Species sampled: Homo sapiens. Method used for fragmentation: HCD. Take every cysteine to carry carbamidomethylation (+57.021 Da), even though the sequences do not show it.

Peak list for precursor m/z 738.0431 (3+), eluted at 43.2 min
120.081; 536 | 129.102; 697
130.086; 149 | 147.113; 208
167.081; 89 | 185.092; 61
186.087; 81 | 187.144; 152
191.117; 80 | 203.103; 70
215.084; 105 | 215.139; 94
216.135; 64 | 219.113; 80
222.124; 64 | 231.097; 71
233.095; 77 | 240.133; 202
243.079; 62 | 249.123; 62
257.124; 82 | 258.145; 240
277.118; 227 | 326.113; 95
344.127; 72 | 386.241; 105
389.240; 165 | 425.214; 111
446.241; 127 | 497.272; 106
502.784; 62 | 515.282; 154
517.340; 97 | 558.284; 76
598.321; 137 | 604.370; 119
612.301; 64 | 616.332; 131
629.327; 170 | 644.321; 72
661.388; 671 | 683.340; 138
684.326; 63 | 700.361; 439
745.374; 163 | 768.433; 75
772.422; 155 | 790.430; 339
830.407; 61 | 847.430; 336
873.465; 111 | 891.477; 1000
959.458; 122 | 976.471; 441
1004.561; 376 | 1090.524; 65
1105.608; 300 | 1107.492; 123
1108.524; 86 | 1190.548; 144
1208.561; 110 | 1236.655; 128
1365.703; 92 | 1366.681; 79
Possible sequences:
1. KESVNAAFEMTLTEGSKLEK | 0.99
PTMs: none
Chemical formula: C95H158N24O34S
Mass error: -0.8 ppm
Explained intensity: 81%
Source protein: Enoyl-CoA hydratase, mitochondrial (ECHS1, P30084)
Location: 241-260
Organism: Homo sapiens
Observed mass: 2211.107 Da
Residues whose order the peaks leave open: K1-E2, S3-N5, L18-E19
Interpreted peaks:
y1	147.113
y3	389.240
y4	517.340
y5	604.370
y6	661.388
y7	790.430
y8	891.477
y8(2+)	446.241
y9	1004.561
y9(2+)	502.784
y10	1105.608
y11	1236.655
y12	1365.703
b2	258.145
b5	558.284
b6	629.327
b7	700.361
b8	847.430
b9	976.471
b11	1208.561
y1-H2O	129.102
y1-NH3	130.086
y7-H2O	772.422
y8-H2O	873.465
b2-H2O	240.133
b6-NH3	612.301
b8-NH3	830.407
b11-H2O	1190.548
int NA	186.087
int TL-CO	187.144
int AF-CO	191.117
int TE-CO	203.103
int MT-H2O	215.084
int TL	215.139
int SK	216.135
int AF	219.113
int TE	231.097
int MT	233.095
int FE-CO	249.123
int NAA	257.124
int FE	277.118
int GSKL	386.241
imm F	120.081